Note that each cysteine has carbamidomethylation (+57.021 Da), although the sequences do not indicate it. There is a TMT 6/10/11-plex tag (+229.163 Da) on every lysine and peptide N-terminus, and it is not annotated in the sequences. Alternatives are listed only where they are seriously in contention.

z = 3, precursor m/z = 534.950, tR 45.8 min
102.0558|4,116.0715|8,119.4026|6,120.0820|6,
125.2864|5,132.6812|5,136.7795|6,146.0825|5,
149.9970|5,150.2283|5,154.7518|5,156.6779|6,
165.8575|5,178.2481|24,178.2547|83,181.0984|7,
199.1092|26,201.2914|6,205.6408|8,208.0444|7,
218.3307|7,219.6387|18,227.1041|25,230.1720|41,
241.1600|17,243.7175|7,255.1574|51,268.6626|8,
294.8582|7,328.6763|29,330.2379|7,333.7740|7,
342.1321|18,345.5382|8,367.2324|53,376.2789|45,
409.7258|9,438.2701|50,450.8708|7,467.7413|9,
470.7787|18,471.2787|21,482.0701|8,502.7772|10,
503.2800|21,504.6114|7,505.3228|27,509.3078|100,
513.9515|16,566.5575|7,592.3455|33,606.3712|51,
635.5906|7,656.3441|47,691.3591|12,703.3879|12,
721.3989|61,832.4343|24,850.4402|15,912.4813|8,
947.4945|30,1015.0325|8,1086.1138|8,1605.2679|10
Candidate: HAAM[+15.9949]PEDTEK
Estimated confidence: 99%
Modified residues: oxidation on M4; Molecular formula: C62[13C]8H113N15[15N]2O23S; Theoretical neutral mass: 1601.8125 Da; Intensity explained: 62%; Cleavages seen: 9 of 9; Species: Desulfitobacterium hafniense; Neutral mass: 1601.828 Da
Marked peaks:
376.28,y1
505.32,y2
606.37,y3
721.40,y4
850.44,y5
947.49,y6
367.23,b1
438.27,b2
219.64,b2++
509.31,b3
255.16,b3++
656.34,b4
328.68,b4++
703.39,y4-H2O
832.43,y5-H2O
592.35,b4-CH4SO
199.11,int PE-CO
227.10,int PE
342.13,int PED
102.06,Imm-E
230.17,intact tag

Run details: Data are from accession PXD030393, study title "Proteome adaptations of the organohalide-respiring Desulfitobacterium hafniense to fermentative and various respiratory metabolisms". Material from Desulfitobacterium hafniense DCB-2 was analysed. Conditions of this sample: strain: DCB-2; material: cells; extract: OFF-Gel peptide fraction; fraction: 03. Cleaved with trypsin. How were the spectra acquired? On Orbitrap Fusion Lumos, using HCD.